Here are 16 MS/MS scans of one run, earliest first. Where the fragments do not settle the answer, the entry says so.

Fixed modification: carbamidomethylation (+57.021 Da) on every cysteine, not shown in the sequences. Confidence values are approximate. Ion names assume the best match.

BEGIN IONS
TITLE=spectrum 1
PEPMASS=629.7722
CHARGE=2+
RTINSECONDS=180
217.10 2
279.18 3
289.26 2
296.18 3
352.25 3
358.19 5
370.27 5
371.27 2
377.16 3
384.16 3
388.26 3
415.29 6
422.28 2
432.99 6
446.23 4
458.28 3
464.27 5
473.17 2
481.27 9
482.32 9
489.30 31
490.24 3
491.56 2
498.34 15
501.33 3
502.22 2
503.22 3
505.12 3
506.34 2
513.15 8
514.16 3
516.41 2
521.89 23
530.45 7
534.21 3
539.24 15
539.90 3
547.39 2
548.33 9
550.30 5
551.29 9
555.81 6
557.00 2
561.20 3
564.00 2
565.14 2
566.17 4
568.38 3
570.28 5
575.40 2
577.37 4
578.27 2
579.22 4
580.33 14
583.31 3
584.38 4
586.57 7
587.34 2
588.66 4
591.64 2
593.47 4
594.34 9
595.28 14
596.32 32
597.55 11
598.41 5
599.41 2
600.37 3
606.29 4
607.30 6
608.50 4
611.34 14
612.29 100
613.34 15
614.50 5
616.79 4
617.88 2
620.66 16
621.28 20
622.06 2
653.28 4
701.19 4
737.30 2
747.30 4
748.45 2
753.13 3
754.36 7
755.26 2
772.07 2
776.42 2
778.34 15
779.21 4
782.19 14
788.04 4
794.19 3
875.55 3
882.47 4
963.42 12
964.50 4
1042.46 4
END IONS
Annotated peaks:
ion	m/z
b(2)	217.10
y(2)	296.18
b(3)	377.16
y(4)-NH3	464.27
y(4)	481.27
y(9)^2	521.89
b(10)^2	539.24
y(5)-NH3	579.22
y(5)	596.32
b(5)	606.29
precursor-H2O^2	620.66
y(6)	653.28
y(7)-NH3	737.30
y(7)	754.36
y(7)+i	755.26
b(7)	778.34
b(7)+i	779.21
y(8)	882.47
b(9)	963.42
b(9)+i	964.50
y(9)	1042.46
Peptide call: SECKTGN[+0.9840]GKNY
Estimated probability: 98%
From protein: Plasminogen (PLG, P00747)
Species: Homo sapiens

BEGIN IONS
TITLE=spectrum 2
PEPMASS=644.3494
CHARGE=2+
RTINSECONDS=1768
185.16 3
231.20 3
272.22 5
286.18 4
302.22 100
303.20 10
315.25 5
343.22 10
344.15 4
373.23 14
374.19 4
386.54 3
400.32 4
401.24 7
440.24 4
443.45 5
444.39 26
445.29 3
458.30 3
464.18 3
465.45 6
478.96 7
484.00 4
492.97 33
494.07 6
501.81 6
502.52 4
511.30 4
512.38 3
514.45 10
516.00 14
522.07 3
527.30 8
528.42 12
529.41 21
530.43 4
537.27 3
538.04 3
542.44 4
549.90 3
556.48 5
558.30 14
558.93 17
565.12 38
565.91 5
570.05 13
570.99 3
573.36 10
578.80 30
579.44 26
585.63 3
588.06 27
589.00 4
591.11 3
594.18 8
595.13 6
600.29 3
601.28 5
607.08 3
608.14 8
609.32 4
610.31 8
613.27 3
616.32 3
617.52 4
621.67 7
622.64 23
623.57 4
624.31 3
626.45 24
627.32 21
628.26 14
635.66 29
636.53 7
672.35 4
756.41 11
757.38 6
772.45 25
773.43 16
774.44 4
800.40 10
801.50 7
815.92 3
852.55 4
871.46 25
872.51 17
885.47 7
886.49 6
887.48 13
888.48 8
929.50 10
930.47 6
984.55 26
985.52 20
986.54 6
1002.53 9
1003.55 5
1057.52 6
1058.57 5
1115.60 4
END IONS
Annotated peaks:
ion	m/z
y(2)	231.20
b(3)	286.18
y(3)	302.22
a(4)	373.23
b(4)	401.24
y(8)^2	444.39
y(9)-H2O^2	492.97
b(5)	516.00
b(10)^2	529.41
y(10)^2	558.30
b(11)^2	578.80
y(6)	616.32
precursor-H2O^2	635.66
b(6)	672.35
y(7)	772.45
b(7)	800.40
b(7)+i	801.50
y(8)	887.48
y(8)+i	888.48
b(8)	929.50
b(8)+i	930.47
y(9)-H2O	984.55
y(9)-H2O+i	985.52
y(9)	1002.53
y(9)+i	1003.55
b(10)	1057.52
b(10)+i	1058.57
y(10)	1115.60
Peptide call: TALDDRKEGAVL
Estimated probability: 99%
From protein: Sulfhydryl oxidase 1 (QSOX1, O00391)
Species: Homo sapiens

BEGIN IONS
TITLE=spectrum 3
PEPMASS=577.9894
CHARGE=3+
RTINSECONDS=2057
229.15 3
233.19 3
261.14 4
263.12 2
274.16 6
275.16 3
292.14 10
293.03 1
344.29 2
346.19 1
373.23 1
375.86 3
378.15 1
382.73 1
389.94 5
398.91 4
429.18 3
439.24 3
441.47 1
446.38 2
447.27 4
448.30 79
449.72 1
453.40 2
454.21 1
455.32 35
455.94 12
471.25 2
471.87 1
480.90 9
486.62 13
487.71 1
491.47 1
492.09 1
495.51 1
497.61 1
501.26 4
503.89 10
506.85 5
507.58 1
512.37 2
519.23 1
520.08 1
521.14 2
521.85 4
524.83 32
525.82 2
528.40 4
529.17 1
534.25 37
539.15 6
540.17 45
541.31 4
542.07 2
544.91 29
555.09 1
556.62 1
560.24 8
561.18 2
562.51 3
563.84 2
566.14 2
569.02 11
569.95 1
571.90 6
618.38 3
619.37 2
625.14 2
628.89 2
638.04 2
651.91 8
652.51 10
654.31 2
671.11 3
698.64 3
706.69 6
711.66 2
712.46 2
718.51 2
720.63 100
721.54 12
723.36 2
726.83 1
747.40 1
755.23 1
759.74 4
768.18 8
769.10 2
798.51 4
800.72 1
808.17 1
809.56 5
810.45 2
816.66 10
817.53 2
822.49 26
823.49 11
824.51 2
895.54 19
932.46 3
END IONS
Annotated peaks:
ion	m/z
y(2)-H2O	274.16
y(2)	292.14
y(3)	429.18
y(8)^2	455.32
b(14)^3	480.90
b(15)^3	534.25
y(15)^3	544.91
b(13)^2	651.91
y(6)	654.31
y(13)^2	718.51
b(14)^2	720.63
y(15)^2	816.66
b(8)	822.49
b(8)+i	823.49
Peptide call: VPVARVAEVRGPAHCL selected as M+1
Estimated probability: 99%
From protein: Nicotinate-nucleotide pyrophosphorylase [carboxylating] (QPRT, Q15274)
Species: Homo sapiens

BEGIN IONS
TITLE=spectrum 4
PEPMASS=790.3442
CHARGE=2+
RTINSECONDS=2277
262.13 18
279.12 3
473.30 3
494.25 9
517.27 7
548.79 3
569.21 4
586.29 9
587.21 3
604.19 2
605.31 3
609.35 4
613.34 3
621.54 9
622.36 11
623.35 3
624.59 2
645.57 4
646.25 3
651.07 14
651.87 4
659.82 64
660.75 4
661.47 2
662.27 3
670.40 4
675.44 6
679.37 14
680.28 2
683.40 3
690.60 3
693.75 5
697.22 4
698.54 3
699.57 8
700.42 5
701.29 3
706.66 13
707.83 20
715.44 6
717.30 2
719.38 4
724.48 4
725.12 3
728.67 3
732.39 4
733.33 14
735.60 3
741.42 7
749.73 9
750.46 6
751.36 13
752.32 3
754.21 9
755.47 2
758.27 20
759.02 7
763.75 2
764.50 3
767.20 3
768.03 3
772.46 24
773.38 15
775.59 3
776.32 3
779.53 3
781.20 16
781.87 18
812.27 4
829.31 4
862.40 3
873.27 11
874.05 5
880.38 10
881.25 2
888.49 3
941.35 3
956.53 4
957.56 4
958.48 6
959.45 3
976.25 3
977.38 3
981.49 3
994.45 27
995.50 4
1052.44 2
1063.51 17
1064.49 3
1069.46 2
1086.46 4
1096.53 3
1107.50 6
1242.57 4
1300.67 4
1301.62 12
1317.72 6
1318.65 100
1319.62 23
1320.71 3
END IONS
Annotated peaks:
ion	m/z
b(2)	262.13
b(4)	473.30
y(4)	494.25
b(5)-NH3	569.21
b(5)	586.29
b(5)+i	587.21
y(5)-NH3	605.31
y(5)	622.36
y(5)+i	623.35
y(11)-H2O^2	651.07
y(11)^2	659.82
b(11)^2	679.37
b(6)-NH3	683.40
b(12)^2	707.83
y(6)-H2O or y(12)^2	733.33
y(6)	751.36
y(6)+i	752.32
precursor-H2O^2	781.20
b(7)-NH3	812.27
b(7)	829.31
y(7)-H2O	862.40
y(7)	880.38
y(7)+i	881.25
b(8)-NH3	941.35
b(8)	958.48
b(8)+i	959.45
y(8)	994.45
y(8)+i	995.50
b(9)-NH3	1069.46
b(9)	1086.46
y(9)	1107.50
b(10)	1242.57
y(11)-H2O	1300.67
y(11)-NH3	1301.62
y(11)	1318.65
y(11)+i	1319.62
Peptide call: NM[+15.9949]PNLNEEQRN[+0.9840]GF
Estimated probability: 98%
From protein: Immunoglobulin G-binding protein A (spa, P38507)
Species: Staphylococcus aureus

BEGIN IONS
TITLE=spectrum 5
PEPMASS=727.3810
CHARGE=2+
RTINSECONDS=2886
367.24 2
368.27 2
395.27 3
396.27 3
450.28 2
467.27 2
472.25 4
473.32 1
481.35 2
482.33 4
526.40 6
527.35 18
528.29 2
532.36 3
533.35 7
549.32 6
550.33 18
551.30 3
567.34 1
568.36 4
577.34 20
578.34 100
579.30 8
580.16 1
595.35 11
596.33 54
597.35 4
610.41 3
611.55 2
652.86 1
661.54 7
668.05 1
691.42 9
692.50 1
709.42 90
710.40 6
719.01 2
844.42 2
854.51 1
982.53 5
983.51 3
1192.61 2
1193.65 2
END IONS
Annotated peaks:
ion	m/z
y(4)	472.25
y(4)+i	473.32
b(6)	610.41
b(12)^2	661.54
b(8)	854.51
b(9)	982.53
b(9)+i	983.51
Peptide call: KAPTLVDEQPLEN
Estimated probability: 75%

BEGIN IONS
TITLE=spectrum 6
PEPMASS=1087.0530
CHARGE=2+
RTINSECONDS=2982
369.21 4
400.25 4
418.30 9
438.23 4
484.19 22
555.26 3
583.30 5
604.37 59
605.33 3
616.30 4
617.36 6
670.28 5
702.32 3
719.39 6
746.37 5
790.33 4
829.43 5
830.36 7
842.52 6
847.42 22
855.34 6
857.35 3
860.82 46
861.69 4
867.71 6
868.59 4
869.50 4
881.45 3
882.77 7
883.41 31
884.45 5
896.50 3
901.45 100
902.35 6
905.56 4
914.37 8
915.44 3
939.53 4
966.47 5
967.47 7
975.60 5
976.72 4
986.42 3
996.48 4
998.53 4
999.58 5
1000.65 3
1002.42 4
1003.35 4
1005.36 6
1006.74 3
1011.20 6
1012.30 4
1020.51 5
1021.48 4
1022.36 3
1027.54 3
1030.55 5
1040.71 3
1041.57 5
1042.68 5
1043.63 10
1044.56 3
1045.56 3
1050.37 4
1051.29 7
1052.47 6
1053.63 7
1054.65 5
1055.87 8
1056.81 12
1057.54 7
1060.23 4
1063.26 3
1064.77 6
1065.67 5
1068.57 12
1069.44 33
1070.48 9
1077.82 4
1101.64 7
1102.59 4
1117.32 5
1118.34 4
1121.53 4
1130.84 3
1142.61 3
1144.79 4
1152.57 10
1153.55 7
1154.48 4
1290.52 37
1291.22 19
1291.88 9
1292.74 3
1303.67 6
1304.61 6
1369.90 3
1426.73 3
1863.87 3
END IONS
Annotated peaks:
ion	m/z
b(7)-NH3	616.30
b(8)	746.37
b(10)-H2O	842.52
y(9)	869.50
b(12)	1030.55
y(12)	1142.61
b(15)	1303.67
b(15)+i	1304.61
y(16)	1426.73
Peptide call: SSSSGRAIGGGLSSVGGGSSTIKY selected as M+1
Estimated probability: 75%

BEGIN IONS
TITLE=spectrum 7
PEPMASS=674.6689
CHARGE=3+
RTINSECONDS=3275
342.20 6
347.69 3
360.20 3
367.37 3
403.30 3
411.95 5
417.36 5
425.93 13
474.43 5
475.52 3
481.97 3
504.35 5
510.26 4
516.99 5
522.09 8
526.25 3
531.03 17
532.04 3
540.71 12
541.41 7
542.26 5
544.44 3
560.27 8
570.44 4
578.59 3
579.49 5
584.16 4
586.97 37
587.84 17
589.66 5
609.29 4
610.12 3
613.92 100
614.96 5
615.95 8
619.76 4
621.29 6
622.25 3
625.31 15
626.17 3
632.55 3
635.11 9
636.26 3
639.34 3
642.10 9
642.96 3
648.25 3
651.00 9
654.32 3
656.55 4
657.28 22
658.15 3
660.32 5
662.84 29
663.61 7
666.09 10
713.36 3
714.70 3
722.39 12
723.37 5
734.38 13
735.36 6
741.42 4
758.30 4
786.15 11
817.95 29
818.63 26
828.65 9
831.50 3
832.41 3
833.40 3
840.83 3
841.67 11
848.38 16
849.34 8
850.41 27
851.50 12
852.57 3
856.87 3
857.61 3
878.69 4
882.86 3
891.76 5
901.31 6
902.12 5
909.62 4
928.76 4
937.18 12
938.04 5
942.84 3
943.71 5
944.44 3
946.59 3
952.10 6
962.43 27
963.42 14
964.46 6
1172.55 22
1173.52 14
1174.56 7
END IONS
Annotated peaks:
ion	m/z
b(7)^2	425.93
b(4)	510.26
b(9)^2	531.03
y(10)^2	586.97
b(16)^3	625.31
y(11)^2	651.00
b(6)	722.39
b(6)+i	723.37
y(6)-NH3	734.38
y(6)-NH3+i	735.36
b(14)^2	828.65
b(7)-H2O	832.41
y(7)	848.38
y(7)+i	849.34
b(7)	850.41
b(7)+i	851.50
b(16)^2	937.18
y(8)	962.43
y(8)+i	963.42
y(10)	1172.55
y(10)+i	1173.52
Peptide call: HEKDLVQPINPRLDGCM
Estimated probability: 99%
From protein: Growth arrest-specific protein 6 (GAS6, Q14393)
Species: Homo sapiens

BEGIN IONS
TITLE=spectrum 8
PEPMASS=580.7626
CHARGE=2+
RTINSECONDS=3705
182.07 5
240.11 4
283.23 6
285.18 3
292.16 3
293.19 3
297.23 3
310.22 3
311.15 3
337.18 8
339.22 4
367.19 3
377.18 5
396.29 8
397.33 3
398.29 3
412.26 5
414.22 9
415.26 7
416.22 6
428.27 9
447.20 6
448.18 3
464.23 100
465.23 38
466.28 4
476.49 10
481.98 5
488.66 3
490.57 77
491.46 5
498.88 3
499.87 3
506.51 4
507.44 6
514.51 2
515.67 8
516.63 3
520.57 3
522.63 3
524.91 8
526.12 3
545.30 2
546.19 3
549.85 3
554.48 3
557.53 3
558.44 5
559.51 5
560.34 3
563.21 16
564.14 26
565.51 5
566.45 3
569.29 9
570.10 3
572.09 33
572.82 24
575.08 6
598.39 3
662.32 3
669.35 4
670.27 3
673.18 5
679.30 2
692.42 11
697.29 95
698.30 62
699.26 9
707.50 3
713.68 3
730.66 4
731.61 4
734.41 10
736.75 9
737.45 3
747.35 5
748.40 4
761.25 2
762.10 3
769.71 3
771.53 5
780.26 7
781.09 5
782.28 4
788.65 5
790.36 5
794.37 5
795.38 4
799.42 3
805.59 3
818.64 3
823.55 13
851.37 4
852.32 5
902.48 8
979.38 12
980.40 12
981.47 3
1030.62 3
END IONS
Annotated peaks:
ion	m/z
y(1)	182.07
b(2)	285.18
y(2)-H2O	292.16
y(2)	310.22
y(3)	367.19
b(3)-H2O	396.29
b(3)-H2O+i	397.33
b(3)	414.22
y(4)-NH3	447.20
y(4)	464.23
y(4)+i	465.23
b(8)^2	490.57
precursor-H2O^2	572.09
b(5)-H2O	679.30
b(5)	697.29
y(6)	747.35
b(6)	794.37
b(7)	851.37
b(8)	979.38
Peptide call: FHEPWPGQY
Estimated probability: 99%
From protein: Beta-galactosidase (GLB1, P16278)
Species: Homo sapiens

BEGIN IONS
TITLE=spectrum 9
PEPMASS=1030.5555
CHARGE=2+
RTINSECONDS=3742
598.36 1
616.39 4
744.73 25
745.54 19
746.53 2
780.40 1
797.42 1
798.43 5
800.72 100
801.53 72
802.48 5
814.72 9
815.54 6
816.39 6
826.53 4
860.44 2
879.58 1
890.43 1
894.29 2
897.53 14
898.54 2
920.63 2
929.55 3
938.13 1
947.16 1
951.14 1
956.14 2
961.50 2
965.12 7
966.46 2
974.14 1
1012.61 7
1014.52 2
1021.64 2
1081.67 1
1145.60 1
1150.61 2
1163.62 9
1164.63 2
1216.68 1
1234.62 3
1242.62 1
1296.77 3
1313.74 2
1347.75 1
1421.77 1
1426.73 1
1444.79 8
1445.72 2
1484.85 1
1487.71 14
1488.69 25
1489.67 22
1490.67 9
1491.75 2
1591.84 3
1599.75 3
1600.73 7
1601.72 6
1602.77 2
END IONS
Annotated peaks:
ion	m/z
b(6)	616.39
a(8)	798.43
b(8)	826.53
b(9)	897.53
b(9)+i	898.54
y(11)-H2O	961.50
b(21)^2	965.12
b(11)	1081.67
b(12)-H2O	1150.61
y(13)	1163.62
y(13)+i	1164.63
y(14)	1234.62
b(13)	1296.77
y(16)	1444.79
y(16)+i	1445.72
b(15)	1484.85
y(17)	1591.84
Peptide call: KGPSVFPLAPSSKSTSGGTAAL
Estimated probability: 99%

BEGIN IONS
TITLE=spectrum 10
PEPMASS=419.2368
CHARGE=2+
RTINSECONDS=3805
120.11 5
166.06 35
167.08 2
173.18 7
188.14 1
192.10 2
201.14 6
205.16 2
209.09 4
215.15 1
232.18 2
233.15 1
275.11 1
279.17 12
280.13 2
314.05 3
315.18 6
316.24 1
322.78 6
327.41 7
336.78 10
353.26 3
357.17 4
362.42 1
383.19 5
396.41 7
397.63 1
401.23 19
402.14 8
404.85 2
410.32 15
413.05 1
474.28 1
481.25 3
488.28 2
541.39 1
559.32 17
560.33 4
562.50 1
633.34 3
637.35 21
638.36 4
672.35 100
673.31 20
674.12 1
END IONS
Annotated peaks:
ion	m/z
Imm-F	120.11
y(1)	166.06
a(2)	173.18
b(2)	201.14
y(2)	279.17
b(6)^2	336.78
b(3)	357.17
precursor-H2O^2	410.32
y(4)	481.25
b(4)	488.28
b(5)	559.32
b(5)+i	560.33
y(5)	637.35
y(5)+i	638.36
b(6)	672.35
b(6)+i	673.31
Peptide call: TVRMALF
Estimated probability: 99%
From protein: Uromodulin (UMOD, P07911)
Species: Homo sapiens

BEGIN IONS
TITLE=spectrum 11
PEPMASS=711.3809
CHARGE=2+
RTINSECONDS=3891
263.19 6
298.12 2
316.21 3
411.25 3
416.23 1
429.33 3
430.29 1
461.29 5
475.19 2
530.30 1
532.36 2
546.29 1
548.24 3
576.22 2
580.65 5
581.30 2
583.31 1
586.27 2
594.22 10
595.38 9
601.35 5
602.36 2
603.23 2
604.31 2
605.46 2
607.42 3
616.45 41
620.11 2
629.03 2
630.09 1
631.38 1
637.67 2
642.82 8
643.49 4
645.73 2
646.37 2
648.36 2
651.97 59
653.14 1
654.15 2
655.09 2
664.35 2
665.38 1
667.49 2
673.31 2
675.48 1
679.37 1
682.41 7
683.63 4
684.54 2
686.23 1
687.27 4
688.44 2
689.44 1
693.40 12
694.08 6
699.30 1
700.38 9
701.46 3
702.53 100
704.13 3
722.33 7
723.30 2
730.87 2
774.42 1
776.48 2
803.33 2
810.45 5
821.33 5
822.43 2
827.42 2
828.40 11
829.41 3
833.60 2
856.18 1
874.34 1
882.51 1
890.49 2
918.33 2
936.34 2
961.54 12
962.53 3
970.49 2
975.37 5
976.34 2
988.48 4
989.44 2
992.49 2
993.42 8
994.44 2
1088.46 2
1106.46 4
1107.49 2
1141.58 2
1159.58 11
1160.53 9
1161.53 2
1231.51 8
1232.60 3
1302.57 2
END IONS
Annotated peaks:
ion	m/z
y(2)	263.19
y(4)	461.29
y(7)	646.37
precursor-H2O^2	702.53
b(7)	776.48
b(10)	961.54
b(10)+i	962.53
b(12)	1159.58
b(12)+i	1160.53
Peptide call: VLGHLQQGGAPTPF
Estimated probability: 98%
From protein: ATP-dependent 6-phosphofructokinase, liver type (PFKL, P17858)
Species: Homo sapiens

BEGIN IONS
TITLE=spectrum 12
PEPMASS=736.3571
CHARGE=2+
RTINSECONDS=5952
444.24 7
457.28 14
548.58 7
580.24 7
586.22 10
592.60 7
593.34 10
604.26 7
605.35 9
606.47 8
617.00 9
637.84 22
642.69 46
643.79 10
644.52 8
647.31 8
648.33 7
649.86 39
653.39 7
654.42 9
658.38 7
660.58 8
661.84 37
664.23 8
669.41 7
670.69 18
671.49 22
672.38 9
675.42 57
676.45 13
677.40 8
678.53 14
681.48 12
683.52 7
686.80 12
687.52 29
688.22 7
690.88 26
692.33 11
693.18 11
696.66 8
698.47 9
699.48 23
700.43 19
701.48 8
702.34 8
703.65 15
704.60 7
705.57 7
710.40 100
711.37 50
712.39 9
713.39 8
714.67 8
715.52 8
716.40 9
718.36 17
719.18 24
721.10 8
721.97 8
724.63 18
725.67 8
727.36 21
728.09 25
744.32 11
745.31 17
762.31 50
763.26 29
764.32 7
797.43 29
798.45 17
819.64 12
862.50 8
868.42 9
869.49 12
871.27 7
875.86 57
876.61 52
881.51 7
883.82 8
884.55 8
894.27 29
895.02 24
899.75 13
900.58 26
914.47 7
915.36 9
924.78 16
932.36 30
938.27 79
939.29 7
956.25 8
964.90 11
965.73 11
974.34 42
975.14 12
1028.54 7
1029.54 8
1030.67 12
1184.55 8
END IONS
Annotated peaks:
ion	m/z
b(4)	444.24
b(5)-H2O	586.22
b(5)	604.26
a(6)	647.31
b(6)-NH3	658.38
b(6)	675.42
b(6)+i	676.45
y(7)	710.40
y(7)+i	711.37
precursor-H2O^2	727.36
b(7)-H2O	744.32
b(7)-NH3	745.31
b(7)	762.31
b(7)+i	763.26
y(8)	797.43
y(8)+i	798.45
y(9)	868.42
y(10)	1028.54
b(11)	1184.55
Peptide call: NN[+0.9840]ITCASPPEVVGL
Estimated probability: 60%
Could also be: N[+0.9840]NITCASPPEVVGL, 25%
Positional isomers that this scan does not fully resolve.
From protein: Insulin-like growth factor-binding protein complex acid labile subunit (IGFALS, P35858)
Species: Homo sapiens

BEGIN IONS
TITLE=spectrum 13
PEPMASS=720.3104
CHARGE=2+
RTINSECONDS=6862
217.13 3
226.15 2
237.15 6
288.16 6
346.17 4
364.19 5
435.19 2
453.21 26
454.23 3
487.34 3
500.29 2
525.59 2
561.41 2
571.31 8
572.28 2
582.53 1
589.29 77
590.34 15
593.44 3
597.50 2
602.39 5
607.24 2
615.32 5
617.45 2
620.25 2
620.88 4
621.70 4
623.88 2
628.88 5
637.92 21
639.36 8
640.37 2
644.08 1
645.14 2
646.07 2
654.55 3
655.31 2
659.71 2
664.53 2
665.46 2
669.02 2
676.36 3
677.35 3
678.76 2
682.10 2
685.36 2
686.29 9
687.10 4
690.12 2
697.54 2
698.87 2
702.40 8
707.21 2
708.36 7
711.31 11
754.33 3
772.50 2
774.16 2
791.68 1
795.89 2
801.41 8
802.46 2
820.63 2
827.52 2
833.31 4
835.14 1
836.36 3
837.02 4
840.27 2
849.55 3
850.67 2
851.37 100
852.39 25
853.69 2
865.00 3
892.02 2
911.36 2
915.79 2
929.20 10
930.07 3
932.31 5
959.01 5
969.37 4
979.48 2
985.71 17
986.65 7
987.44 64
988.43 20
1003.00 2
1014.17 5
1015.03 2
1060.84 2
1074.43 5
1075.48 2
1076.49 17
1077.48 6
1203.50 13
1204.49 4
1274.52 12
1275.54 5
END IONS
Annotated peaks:
ion	m/z
b(2)-H2O	217.13
y(2)	237.15
b(3)-H2O	346.17
b(3)	364.19
y(4)	453.21
y(4)+i	454.23
b(5)-H2O	571.31
b(5)	589.29
b(5)+i	590.34
y(5)	639.36
y(5)+i	640.37
b(6)	686.29
b(6)+i	687.10
precursor-H2O^2	711.31
y(6)	754.33
b(7)	801.41
b(7)+i	802.46
y(7)-H2O	833.31
y(7)	851.37
y(7)+i	852.39
b(8)-H2O	969.37
b(8)	987.44
b(8)+i	988.43
b(9)	1074.43
b(9)+i	1075.48
y(9)	1076.49
y(9)+i	1077.48
b(10)	1203.50
b(10)+i	1204.49
b(11)	1274.52
Peptide call: FSEPQPDWSEAF
Estimated probability: 99%
From protein: Monocyte differentiation antigen CD14 (CD14, P08571)
Species: Homo sapiens

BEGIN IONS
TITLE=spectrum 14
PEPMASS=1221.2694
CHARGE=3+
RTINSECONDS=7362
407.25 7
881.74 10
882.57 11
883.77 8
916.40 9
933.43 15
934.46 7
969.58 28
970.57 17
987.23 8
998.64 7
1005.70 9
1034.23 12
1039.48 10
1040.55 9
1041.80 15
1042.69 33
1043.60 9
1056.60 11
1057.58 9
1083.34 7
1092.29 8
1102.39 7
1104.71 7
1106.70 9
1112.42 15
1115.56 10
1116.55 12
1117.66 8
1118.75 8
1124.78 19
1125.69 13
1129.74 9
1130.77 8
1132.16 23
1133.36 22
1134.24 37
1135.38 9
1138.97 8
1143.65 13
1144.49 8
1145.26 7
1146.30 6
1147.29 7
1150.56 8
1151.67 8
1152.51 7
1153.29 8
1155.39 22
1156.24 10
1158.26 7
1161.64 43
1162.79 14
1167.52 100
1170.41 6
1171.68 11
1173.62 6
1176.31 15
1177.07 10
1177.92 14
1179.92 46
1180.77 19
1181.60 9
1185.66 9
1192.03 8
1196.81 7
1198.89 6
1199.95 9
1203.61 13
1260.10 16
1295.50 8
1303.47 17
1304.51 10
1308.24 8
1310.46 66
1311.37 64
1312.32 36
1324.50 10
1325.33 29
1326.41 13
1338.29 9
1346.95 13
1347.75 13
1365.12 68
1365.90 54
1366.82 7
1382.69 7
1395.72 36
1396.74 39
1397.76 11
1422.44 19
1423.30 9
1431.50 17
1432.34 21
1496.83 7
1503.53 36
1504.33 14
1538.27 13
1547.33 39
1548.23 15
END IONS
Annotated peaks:
ion	m/z
b(8)-NH3	916.40
b(8) or b(16)^2	933.43
y(9)	969.58
y(9)+i	970.57
y(10)-NH3	1039.48
y(10)	1056.60
y(10)+i	1057.58
b(10)	1143.65
b(10)+i	1144.49
y(11)-H2O	1151.67
y(22)^2	1179.92
y(23)^2	1260.10
b(11)	1303.47
b(11)+i	1304.51
b(24)^2	1346.95
y(25)^2	1365.12
b(12)-H2O	1382.69
y(13)	1395.72
y(13)+i	1396.74
Peptide call: VM[+15.9949]DENDNVPICPPRDPTVSIPELSPPGTEVTRL selected as M+1
Estimated probability: 85%
From protein: Cadherin-16 (CDH16, O75309)
Species: Homo sapiens

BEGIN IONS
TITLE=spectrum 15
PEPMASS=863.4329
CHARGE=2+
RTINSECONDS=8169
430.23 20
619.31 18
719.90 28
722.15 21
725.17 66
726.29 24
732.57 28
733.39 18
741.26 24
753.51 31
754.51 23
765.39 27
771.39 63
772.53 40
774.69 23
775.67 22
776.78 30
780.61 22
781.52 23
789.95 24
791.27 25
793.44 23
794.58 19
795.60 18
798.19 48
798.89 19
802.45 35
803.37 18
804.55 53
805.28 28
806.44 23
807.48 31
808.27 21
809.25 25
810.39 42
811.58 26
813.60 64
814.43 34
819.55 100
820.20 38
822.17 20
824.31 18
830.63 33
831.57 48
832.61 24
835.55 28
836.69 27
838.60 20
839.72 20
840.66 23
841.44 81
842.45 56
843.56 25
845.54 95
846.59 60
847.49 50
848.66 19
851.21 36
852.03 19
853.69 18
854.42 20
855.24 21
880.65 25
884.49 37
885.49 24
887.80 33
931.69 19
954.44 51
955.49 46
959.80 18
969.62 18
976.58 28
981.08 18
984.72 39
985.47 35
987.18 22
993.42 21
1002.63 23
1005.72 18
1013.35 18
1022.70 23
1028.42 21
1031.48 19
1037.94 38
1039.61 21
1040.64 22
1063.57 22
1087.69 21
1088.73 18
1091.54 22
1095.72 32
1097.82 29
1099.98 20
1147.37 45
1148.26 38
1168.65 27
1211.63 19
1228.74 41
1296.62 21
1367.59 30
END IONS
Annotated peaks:
ion	m/z
b(8)	771.39
b(8)+i	772.53
y(8)	841.44
y(8)+i	842.45
b(9)	884.49
b(9)+i	885.49
y(9)	954.44
b(10)	985.47
y(12)	1211.63
b(13)	1228.74
Peptide call: SIDPTSGIITTAASLDY selected as M+1
Estimated probability: 50%

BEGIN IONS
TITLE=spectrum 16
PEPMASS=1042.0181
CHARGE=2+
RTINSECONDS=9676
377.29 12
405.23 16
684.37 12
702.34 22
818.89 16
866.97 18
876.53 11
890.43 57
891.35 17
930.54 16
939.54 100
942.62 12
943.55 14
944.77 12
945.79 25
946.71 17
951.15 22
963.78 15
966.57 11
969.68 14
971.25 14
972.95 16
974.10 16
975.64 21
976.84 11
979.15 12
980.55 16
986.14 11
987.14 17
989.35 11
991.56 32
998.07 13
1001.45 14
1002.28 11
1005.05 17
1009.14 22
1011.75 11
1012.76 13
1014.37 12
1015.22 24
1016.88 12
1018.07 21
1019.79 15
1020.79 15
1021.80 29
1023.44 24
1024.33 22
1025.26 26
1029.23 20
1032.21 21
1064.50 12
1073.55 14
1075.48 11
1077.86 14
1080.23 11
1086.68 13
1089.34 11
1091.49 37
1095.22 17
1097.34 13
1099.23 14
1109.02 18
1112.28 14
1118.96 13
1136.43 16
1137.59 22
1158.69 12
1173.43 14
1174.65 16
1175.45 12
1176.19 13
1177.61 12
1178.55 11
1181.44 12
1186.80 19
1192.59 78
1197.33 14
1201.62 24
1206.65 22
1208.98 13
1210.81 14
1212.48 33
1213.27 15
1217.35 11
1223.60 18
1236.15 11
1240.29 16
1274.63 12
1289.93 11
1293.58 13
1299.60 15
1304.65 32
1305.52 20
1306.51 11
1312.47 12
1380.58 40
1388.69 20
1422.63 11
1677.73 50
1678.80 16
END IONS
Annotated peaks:
ion	m/z
a(4)	377.29
b(4)	405.23
b(7)-H2O	684.37
b(7)	702.34
b(9)	876.53
y(7)	890.43
y(7)+i	891.35
y(8)	991.56
b(12)-H2O	1073.55
b(12)	1091.49
b(13)-H2O	1174.65
b(13)-H2O+i	1175.45
b(13)	1192.59
y(11)	1206.65
y(12)	1293.58
y(13)	1380.58
b(15)	1388.69
y(16)	1677.73
y(16)+i	1678.80
Peptide call: GLAYPSISSSGATPVFDNIW selected as M+1
Estimated probability: 99%

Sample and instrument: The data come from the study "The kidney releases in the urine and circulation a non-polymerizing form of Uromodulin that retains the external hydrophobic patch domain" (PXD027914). The sample comes from Homo sapiens. Sample conditions: method: Orbitrap Fusion Lumos, chymotrypsin digest, CID. Proteolysis: chymotrypsin. Fragment ions were generated by CID. The fragment scans are low resolution (about ±0.5 m/z).